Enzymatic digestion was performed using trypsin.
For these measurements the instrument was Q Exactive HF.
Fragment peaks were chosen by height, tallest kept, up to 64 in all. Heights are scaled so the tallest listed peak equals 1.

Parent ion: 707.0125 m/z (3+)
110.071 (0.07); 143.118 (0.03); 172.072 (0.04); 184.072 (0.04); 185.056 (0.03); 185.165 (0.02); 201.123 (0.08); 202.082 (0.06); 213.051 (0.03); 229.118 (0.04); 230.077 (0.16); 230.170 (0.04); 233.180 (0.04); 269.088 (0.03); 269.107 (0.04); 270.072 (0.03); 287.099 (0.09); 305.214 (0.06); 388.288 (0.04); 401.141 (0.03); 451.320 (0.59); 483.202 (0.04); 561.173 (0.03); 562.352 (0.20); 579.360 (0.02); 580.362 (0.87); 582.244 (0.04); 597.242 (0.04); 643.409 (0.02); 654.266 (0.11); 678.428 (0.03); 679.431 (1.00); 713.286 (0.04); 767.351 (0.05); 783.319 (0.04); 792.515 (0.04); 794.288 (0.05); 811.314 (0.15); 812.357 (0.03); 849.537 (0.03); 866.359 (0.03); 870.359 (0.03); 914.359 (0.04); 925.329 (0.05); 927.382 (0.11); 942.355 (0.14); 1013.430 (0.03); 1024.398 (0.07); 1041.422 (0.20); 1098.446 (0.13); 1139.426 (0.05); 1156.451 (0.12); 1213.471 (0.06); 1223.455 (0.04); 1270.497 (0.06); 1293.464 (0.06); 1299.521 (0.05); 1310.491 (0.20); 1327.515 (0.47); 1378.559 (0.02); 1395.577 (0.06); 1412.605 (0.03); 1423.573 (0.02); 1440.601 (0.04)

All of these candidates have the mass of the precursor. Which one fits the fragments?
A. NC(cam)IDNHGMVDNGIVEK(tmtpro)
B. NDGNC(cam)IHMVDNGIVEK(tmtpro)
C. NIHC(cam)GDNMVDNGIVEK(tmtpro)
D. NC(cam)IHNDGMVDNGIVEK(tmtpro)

Selected: B, NDGNC(cam)IHMVDNGIVEK(tmtpro). How many b and y ions does each candidate match? 12 for A, 16 for B, 13 for C and 12 for D.

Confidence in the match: 0.99
Peaks accounted for: 110.071 imm(H) | 172.072 internal-GN | 201.123 internal-VE-CO | 202.082 a2 | 213.051 b2-NH3 | 229.118 internal-VE | 230.077 b2 | 269.088 b3-H2O | 269.107 internal-HM | 270.072 b3-NH3 | 287.099 b3 | 305.214 intact tag | 401.141 b4 | 451.320 y1 | 483.202 internal-HMVD | 561.173 b5 | 562.352 y2-H2O | 580.362 y2 | 679.431 y3 | 783.319 a7 | 792.515 y4 | 794.288 b7-NH3 | 811.314 b7 | 849.537 y5 | 914.359 a8 | 925.329 b8-NH3 | 942.355 b8 | 1013.430 a9 | 1024.398 b9-NH3 | 1041.422 b9 | 1139.426 b10-NH3 | 1156.451 b10 | 1270.497 b11 | 1299.521 a12 | 1310.491 b12-NH3 | 1327.515 b12 | 1412.605 a13 | 1423.573 b13-NH3 | 1440.601 b13